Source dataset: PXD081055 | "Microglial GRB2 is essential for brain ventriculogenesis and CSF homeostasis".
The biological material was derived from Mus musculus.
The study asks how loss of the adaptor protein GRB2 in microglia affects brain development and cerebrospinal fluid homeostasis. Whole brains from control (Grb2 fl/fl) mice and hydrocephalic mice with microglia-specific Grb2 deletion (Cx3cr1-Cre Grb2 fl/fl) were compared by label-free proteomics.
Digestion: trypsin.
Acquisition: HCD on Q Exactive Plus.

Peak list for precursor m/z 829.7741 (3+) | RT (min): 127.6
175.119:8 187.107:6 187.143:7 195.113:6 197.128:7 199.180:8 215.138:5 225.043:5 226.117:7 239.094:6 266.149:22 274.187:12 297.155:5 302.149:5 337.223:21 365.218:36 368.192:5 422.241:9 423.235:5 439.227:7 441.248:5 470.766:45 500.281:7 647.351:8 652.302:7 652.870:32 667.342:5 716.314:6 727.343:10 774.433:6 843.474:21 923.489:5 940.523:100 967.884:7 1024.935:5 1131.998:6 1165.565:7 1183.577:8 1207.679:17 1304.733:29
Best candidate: SVATGPMTPQAAAPPAVPPVFPEVR
Posterior probability: 0.90
Modified residues: none
Molecular formula: C113H179N29O32S
Monoisotopic mass: 2486.2992 Da
Mass error: +0.5 ppm
Intensity explained: 81%
Source protein: G protein-regulated inducer of neurite outgrowth 1 (Gprin1, Q3UNH4)
Protein positions: 788-812
Taxon: Mus musculus
Residues whose order the peaks leave open: S1-V2, A3-A13, P15-V17, P19-V20, P22-E23
Fragment assignments: 175.119: y_1, 274.187: y_2, 500.281: y_4, 647.351: y_5, 843.474: y_7, 422.241: y_7++, 940.523: y_8, 470.766: y_8++, 1207.679: y_11, 1304.733: y_12, 652.870: y_12++, 187.107: b_2, 1183.577: b_13, 923.489: y_8-NH3, 727.343: b_8-H2O, 1165.565: b_13-H2O, 195.113: internal PP, 197.128: internal VP, 226.117: internal PQ, 266.149: internal APP, 297.155: internal PQA, 365.218: internal PPAV, 368.192: internal PQAA, 439.227: internal PQAAA, 441.248: internal PPVF, 667.342: internal PPVFPE